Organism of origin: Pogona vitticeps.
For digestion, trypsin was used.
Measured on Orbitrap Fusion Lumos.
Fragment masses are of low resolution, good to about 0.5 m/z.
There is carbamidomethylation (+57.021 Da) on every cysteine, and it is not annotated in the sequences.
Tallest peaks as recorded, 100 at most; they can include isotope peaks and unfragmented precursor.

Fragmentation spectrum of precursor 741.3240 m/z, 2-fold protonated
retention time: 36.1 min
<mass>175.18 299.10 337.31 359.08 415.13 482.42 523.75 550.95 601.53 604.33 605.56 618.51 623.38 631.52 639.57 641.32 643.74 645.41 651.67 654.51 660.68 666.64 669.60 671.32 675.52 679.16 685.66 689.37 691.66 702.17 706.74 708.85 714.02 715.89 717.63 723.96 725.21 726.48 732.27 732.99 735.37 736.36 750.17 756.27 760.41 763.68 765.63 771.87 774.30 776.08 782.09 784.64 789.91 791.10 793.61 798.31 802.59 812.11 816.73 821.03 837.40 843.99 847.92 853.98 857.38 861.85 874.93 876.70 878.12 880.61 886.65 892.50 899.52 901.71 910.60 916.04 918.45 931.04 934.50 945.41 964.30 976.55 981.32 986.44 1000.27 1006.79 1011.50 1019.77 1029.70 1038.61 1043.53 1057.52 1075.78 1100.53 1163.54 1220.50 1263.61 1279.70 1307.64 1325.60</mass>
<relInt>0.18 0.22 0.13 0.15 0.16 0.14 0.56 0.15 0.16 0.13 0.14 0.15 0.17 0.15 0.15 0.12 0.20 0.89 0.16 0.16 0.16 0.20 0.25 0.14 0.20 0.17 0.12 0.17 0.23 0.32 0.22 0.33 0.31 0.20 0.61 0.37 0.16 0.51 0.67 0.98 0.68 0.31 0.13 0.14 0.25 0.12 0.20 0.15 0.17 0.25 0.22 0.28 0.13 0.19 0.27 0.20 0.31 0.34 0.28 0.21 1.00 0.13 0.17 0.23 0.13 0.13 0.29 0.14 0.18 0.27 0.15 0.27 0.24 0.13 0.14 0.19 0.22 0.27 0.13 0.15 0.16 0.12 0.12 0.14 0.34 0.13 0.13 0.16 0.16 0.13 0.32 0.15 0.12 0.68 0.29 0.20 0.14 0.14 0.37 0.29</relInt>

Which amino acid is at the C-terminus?
Arginine, written R.

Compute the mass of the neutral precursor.
By the relation M = (m/z − 1.00728) × 2, M is 1480.633 Da.

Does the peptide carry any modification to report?
No, none.

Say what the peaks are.
mz,ion
175.18,y1
482.42,y4
645.41,y5
669.60,y12^2
732.27,parent-18^2
760.41,y6
837.40,b9
1000.27,b10
1163.54,b11
1220.50,b12
1263.61,y11-17
1307.64,b13

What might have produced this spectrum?
1. SGGYGGSRDYYGSR [confident]